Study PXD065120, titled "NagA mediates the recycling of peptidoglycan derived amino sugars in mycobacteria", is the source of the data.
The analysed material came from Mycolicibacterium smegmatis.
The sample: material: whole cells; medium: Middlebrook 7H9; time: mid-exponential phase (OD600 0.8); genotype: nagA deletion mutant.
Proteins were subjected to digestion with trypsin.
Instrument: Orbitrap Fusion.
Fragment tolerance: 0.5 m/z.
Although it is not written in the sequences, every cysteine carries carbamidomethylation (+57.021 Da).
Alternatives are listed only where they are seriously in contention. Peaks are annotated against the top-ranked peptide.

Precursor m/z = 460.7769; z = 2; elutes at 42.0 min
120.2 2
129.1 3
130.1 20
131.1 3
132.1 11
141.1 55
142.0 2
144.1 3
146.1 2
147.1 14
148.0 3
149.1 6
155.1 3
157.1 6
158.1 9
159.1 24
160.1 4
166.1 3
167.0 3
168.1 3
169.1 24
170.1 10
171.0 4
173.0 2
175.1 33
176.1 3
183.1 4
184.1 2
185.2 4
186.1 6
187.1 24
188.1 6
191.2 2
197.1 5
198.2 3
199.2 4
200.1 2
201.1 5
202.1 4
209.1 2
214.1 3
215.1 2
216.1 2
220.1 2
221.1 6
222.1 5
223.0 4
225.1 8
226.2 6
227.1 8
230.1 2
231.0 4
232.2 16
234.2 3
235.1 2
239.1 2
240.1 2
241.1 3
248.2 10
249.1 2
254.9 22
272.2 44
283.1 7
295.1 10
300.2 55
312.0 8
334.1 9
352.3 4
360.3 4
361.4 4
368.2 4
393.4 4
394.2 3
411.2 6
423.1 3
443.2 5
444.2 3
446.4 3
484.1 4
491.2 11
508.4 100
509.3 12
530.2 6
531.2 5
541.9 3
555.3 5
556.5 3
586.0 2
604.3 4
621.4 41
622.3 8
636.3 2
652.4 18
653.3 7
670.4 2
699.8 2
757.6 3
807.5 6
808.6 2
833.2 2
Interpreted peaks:
157.1	y1-H2O
158.1	y1-NH3
159.1	imm W
175.1	y1
254.9	y4²⁺
272.2	a2
295.1	y2-NH3
300.2	b2
411.2	y3
491.2	y4-NH3
508.4	y4
509.3	y4+i
604.3	y5-NH3
621.4	y5
622.3	y5+i
807.5	y6
808.6	y6+i
Match: LWIPVHR
Match confidence: 99%
PTMs: none
Formula: C45H69N13O8
Precursor mass error: +0.0 ppm
Matched intensity: 45%
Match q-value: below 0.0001
From protein: 2,3-bisphosphoglycerate-dependent phosphoglycerate mutase (gpmA, A0QR00)
Protein positions: 75-81
Observed mass: 919.539 Da
Residues the ladder does not order: V5-H6